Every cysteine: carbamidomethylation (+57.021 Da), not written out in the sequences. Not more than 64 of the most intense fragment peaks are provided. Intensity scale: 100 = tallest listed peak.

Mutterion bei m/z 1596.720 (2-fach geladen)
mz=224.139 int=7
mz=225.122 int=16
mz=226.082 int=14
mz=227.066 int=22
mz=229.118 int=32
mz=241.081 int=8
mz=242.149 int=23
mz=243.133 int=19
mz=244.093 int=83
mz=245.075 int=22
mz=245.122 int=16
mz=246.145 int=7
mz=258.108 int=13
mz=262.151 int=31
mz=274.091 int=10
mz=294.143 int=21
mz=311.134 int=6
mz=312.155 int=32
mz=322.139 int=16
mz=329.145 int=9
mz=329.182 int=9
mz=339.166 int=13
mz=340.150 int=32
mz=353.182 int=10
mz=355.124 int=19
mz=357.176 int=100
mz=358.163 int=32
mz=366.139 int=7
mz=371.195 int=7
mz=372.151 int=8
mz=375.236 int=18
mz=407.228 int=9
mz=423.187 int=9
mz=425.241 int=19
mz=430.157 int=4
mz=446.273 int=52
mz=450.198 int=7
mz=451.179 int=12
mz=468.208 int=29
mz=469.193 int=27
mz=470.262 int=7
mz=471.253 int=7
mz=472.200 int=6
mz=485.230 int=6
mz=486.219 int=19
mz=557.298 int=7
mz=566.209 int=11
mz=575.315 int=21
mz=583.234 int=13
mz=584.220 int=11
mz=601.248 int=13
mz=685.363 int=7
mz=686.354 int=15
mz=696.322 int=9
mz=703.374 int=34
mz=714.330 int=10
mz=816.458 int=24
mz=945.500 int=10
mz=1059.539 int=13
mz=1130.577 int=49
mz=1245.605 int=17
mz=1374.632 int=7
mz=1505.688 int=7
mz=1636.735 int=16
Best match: IDQIEDLQDQLEDMMEDANEIQEALSR with an M+1 precursor - 85%; alternatively something unlisted - 15%
Matched intensity: 71% | Backbone bonds with an ion: 16 of 26 | Protein match: Charged multivesicular body protein 5 (CHMP5, Q9NZZ3) | Protein positions: 125-151 | Organism: Homo sapiens | Measured neutral mass: 3191.425 Da (M+1 peak) | Residues the ladder does not order: I1-D2, E5-D6, L7-D13, M15-E16, S26-R27
Interpreted peaks:
262.151	y2
375.236	y3
446.273	y4
575.315	y5
703.374	y6
816.458	y7
945.500	y8
1059.539	y9
1130.577	y10
1245.605	y11
1505.688	y13
1636.735	y14
229.118	b2
357.176	b3
470.262	b4
714.330	b6
245.122	y2-17
557.298	y5-18
685.363	y6-18
339.166	b3-18
340.150	b3-17
696.322	b6-18
329.182	a3
225.122	internal-IE-18
227.066	internal-ED-18
242.149	internal-QI
243.133	internal-IE
244.093	internal-DQ
245.075	internal-ED
258.108	internal-QE
311.134	internal-QEA-18
329.145	internal-QEA
353.182	internal-QIE-18
358.163	internal-IED
371.195	internal-QIE
372.151	internal-QDQ
430.157	internal-EDAN
472.200	internal-DLQD
486.219	internal-DQIE

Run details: Sample origin: Homo sapiens. Urinary exosomes isolated from human urine; proteins digested, peptides fractionated for deep proteome analysis; ubiquitin-remnant (K-GG) peptides enriched by immunoprecipitation; LC-MS/MS on Q Exactive. Sample conditions: material: urinary exosomes. Enzyme: trypsin. The data were collected using HCD fragmentation.